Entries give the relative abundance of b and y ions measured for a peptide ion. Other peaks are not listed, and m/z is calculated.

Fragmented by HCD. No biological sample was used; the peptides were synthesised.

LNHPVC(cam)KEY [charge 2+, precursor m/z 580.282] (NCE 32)
182.081 17 y1
228.134 10 b2
281.161 1 b5 2+
311.124 4 y2
365.193 82 b3
398.189 10 y6 2+
425.224 7 b7 2+
439.219 13 y3
462.246 2 b4
466.718 43 y7 2+
489.745 28 b8 2+
523.740 9 y8 2+
561.314 14 b5
599.249 22 y4
698.318 8 y5
721.345 19 b6
795.371 100 y6
849.440 12 b7
932.429 14 y7
978.483 4 b8
1046.472 2 y8

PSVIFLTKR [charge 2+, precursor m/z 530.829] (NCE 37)
175.119 65 y1
185.092 57 b2
284.160 42 b3
303.214 5 y2
332.711 3 y5 2+
397.245 8 b4
404.262 13 y3
517.346 30 y4
664.414 100 y5
777.498 85 y6
876.567 50 y7
963.599 77 y8

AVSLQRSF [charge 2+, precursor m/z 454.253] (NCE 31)
171.113 18 b2
253.118 2 y2
258.145 4 b3
409.219 3 y3
537.278 27 y4
650.362 12 y5
655.389 2 b6
737.394 100 y6

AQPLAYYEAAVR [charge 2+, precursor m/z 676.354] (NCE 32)
175.119 8 y1
200.103 38 b2
274.187 2 y2
297.156 3 b3
345.224 3 y3
410.240 2 b4
416.262 12 y4
481.277 2 b5
528.280 1 y9 2+
545.304 13 y5
576.806 30 y10 2+
708.367 32 y6
871.431 47 y7
942.468 79 y8
1055.552 20 y9
1152.605 100 y10

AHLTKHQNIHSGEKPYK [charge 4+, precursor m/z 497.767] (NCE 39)
147.113 25 y1
209.103 100 b2
310.176 16 y2
322.187 22 b3
361.198 6 y6 2+
404.714 4 y7 2+
407.229 44 y3
423.235 4 b4
473.243 9 y8 2+
479.913 4 y12 3+
535.324 11 y4
556.294 10 y14 3+
590.820 5 b10 2+
593.988 5 y15 3+
719.365 16 y12 2+
721.388 10 y6
727.368 5 b13 2+
791.416 7 b14 2+
808.420 28 y7
945.479 8 y8

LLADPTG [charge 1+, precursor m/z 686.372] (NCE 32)
177.087 8 y2
227.175 23 b2
274.140 100 y3
298.213 5 b3
389.167 15 y4
413.239 14 b4

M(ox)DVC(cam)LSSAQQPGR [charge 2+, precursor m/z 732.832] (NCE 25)
175.119 3 y1
232.140 3 y2
263.070 39 b2
329.193 87 y3
362.138 70 b3
457.252 24 y4
522.169 22 b4
552.267 4 y10 2+
585.310 20 y5
601.801 5 y11 2+
635.253 19 b5
656.347 19 y6
722.285 10 b6
743.379 44 y7
809.317 3 b7
830.411 90 y8
880.354 6 b8
943.496 43 y9
1008.412 10 b9
1103.526 100 y10
1136.471 25 b10
1202.595 19 y11
1317.622 4 y12

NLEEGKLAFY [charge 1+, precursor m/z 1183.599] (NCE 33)
182.081 3 y1
228.134 96 b2
329.150 8 y2
357.177 70 b3
486.219 43 b4
543.241 21 b5
641.366 16 y5
671.336 28 b6
698.387 17 y6
784.420 100 b7
855.457 54 b8
956.472 5 y8
1002.525 11 b9

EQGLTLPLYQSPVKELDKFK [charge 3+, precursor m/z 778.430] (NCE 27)
258.108 7 b2
294.181 3 y2
315.130 4 b3
422.276 4 y3
428.214 2 b4
595.843 1 y10 2+
642.346 2 b6
659.872 1 y11 2+
741.404 5 y12 2+
779.430 5 y6
797.946 3 y13 2+
846.472 100 y14 2+
903.014 22 y15 2+
953.538 41 y16 2+
1010.080 3 y17 2+
1038.591 24 y18 2+
1103.646 3 y9
1190.678 2 y10
1318.737 1 y11
1691.937 1 y14

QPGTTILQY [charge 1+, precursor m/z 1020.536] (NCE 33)
226.119 29 b2
283.140 29 b3
310.140 100 y2
384.188 14 b4
485.235 57 b5
598.320 71 b6
711.404 71 b7
795.425 14 y7
839.462 86 b8
892.477 43 y8

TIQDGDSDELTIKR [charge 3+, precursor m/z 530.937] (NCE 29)
175.119 19 y1
215.139 40 b2
259.176 5 y4 2+
303.214 14 y2
315.719 5 y5 2+
380.240 10 y6 2+
416.298 14 y3
437.753 7 y7 2+
481.269 45 y8 2+
517.346 33 y4
538.783 10 y9 2+
567.293 52 y10 2+
624.807 74 y11 2+
630.430 24 y5
688.836 100 y12 2+
759.472 26 y6
874.499 14 y7
961.531 26 y8
1076.558 5 y9
1133.580 17 y10
1248.607 7 y11

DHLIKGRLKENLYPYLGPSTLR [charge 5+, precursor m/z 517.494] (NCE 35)
175.119 24 y1
240.134 2 b4 2+
253.093 49 b2
287.171 92 y5 2+
288.203 8 y2
315.682 17 y6 2+
366.177 32 b3
372.224 3 y7 2+
389.251 28 y3
467.285 3 b8 2+
473.281 7 b12 3+
476.283 100 y4
479.261 9 b4
527.635 31 b13 3+
531.333 1 b9 2+
559.986 41 b14 3+
573.336 75 y5
607.356 4 b5
614.340 12 b15 3+
630.357 86 y6
652.035 1 b16 3+
652.875 4 b11 2+
664.378 2 b6
709.417 8 b12 2+
743.441 9 y7
790.949 21 b13 2+
820.479 2 b7
839.475 6 b14 2+
921.007 7 b15 2+

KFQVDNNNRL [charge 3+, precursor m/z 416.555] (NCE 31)
132.102 20 y1
202.618 9 b3 2+
276.171 36 b2
288.203 22 y2
402.246 78 y3
404.229 100 b3
503.298 32 b4
516.289 64 y4
618.325 26 b5
630.332 50 y5
745.359 21 y6

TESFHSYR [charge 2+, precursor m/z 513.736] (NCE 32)
175.119 10 y1
231.098 45 b2
281.640 30 y4 2+
318.130 15 b3
338.182 7 y2
355.174 11 y5 2+
398.690 43 y6 2+
425.214 42 y3
463.212 13 y7 2+
465.198 2 b4
562.273 57 y4
602.257 3 b5
689.289 2 b6
709.342 25 y5
796.374 100 y6
925.416 8 y7